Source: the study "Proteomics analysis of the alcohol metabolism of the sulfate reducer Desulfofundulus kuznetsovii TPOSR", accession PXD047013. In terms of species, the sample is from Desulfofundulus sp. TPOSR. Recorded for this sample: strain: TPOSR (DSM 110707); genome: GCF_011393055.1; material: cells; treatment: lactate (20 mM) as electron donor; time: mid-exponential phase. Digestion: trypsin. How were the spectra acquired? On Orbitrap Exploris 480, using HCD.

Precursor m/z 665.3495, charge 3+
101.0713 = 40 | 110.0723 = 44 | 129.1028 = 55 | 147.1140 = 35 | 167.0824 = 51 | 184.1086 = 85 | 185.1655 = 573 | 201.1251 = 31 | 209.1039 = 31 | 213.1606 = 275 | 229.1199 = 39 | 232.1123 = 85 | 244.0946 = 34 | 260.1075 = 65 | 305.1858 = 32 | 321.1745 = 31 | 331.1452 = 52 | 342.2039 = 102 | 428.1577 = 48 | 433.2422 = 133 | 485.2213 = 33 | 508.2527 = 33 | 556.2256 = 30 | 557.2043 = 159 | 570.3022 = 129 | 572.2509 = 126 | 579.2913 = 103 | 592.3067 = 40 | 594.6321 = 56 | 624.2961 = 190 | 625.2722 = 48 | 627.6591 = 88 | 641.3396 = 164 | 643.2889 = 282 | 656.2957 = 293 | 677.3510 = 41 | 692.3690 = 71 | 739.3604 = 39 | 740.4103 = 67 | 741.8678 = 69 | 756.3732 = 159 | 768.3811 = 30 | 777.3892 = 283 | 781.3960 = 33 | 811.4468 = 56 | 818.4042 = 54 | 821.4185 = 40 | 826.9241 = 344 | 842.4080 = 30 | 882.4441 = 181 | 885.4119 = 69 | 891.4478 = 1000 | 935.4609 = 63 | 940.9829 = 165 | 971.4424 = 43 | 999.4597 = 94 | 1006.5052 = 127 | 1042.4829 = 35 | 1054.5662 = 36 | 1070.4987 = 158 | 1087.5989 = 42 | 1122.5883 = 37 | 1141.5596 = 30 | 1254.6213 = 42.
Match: LVEVAEREGAEAVAHGATGK [confident, 99%]
Elemental formula: C84H140N26O30; Error: +1.9 ppm; Share of listed intensity explained: 58%; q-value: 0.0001; Source protein: Argininosuccinate synthase (argG, A0A1M6J1U4); Neutral mass: 1993.027 Da; Residues whose order the peaks leave open: E6-A10, G16-A17, T18-G19
Annotation:
- 110.0723: imm. H
- 129.1028: y1-18
- 147.1140: y1
- 185.1655: a2
- 201.1251: int(VE-28)
- 209.1039: int(AH)
- 213.1606: b2
- 229.1199: int(VE)
- 305.1858: y3
- 321.1745: y7^2+
- 342.2039: b3
- 433.2422: y5
- 570.3022: y6
- 592.3067: b11^2+
- 594.6321: y18^3+
- 627.6591: y19^3+
- 677.3510: b13^2+
- 740.4103: y8
- 741.8678: y15^2+
- 768.3811: y16-18^2+
- 777.3892: y16^2+
- 781.3960: b15^2+
- 811.4468: y9
- 818.4042: y17-17^2+
- 826.9241: y17^2+
- 882.4441: y18-18^2+
- 891.4478: y18^2+
- 940.9829: y19^2+
- 1054.5662: b10
- 1254.6213: b12
Probably mixed in: QMANEIASYM(+15.99)R (2+), giving b2 260.1075, b3 331.1452, y3 485.2213, y4 572.2509, y5 643.2889, y6 756.3732, y7 885.4119, y8 999.4597, y9 1070.4987